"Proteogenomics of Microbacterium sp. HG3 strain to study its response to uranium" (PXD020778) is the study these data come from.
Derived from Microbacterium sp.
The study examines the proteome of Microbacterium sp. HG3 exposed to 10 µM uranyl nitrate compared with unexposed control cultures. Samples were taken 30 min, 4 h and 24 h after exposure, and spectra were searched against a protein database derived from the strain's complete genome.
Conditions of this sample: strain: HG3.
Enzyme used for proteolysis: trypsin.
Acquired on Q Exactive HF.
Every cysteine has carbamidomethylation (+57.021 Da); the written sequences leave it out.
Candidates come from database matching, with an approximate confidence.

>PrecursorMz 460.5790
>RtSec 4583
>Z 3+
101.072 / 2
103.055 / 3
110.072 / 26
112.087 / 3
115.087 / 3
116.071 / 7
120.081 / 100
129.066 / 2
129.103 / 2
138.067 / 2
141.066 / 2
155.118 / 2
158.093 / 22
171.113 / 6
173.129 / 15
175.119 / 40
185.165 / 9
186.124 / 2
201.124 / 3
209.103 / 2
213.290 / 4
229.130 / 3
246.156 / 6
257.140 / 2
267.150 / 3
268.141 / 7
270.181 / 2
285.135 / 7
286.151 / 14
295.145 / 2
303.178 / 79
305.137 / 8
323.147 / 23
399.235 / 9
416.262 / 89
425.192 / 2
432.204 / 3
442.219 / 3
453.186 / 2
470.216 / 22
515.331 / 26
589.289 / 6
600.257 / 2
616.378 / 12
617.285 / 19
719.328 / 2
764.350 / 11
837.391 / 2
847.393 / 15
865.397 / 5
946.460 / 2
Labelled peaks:
* 101.072 = internal GA-CO
* 110.072 = immonium H
* 112.087 = immonium R-NH3
* 120.081 = immonium F
* 129.066 = internal GA
* 158.093 = a2
* 171.113 = internal LG
* 173.129 = internal TV-CO
* 175.119 = y1
* 201.124 = internal TV
* 209.103 = internal AH
* 229.130 = y2-NH3
* 246.156 = y2
* 257.140 = internal HF-CO
* 267.150 = internal FF-CO
* 270.181 = internal VLG
* 285.135 = internal HF
* 286.151 = y3-NH3
* 295.145 = internal FF
* 303.178 = y3
* 305.137 = b3-H2O
* 323.147 = b3
* 399.235 = y4-NH3
* 416.262 = y4
* 432.204 = internal HFF
* 442.219 = a4
* 453.186 = b4-NH3
* 470.216 = b4
* 515.331 = y5
* 589.289 = a5
* 600.257 = b5-NH3
* 616.378 = y6
* 617.285 = b5
* 764.350 = b6
* 847.393 = b7-H2O
* 865.397 = b7
* 946.460 = b8-H2O
Peptide candidates: {"NAHFFFTVLGAR": "very high, 99%"}
Mods: none | Molecular formula: C66H94N18O15 | Calculated mass: 1378.7146 Da | Matched intensity: 93% | Bonds covered: 9 of 11 | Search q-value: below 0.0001 | Stretches of unproven order: N1-H3